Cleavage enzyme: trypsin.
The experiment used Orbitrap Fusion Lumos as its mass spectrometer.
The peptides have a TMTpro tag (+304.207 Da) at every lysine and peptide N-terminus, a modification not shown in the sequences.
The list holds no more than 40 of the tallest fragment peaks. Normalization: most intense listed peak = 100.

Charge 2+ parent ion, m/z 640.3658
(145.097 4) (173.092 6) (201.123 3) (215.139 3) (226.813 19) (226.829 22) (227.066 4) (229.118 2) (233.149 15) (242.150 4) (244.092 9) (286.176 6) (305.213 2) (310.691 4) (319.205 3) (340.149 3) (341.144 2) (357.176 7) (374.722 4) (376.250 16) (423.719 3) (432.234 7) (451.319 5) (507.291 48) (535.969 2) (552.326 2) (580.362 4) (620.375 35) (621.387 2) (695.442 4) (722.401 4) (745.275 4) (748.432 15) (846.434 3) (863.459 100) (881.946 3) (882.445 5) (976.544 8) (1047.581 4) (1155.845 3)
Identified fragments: 233.149: y2 +TL, 376.250: b1 +A, 507.291: b2 +M, 620.375: b3 +L, 748.432: b4 +Q, 863.459: b5 +D, 976.544: b6 +I, 1047.581: b7 +A, 215.139: y2-H2O, 286.176: y3-H2O, 846.434: b5-NH3, 145.097: internal AT-CO, 173.092: internal AT, 201.123: internal DI-CO, 229.118: internal DI, 242.150: internal LQ, 244.092: internal QD, 357.176: internal LQD, 305.213: tag ion
Matches:
- AMLQDIATL (secure, 99%)
Mods: only the fixed ones
Formula: C50[13C]7H99N11[15N]2O17S
Mass error: -0.6 ppm
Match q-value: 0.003
Residues the ladder does not order: T8-L9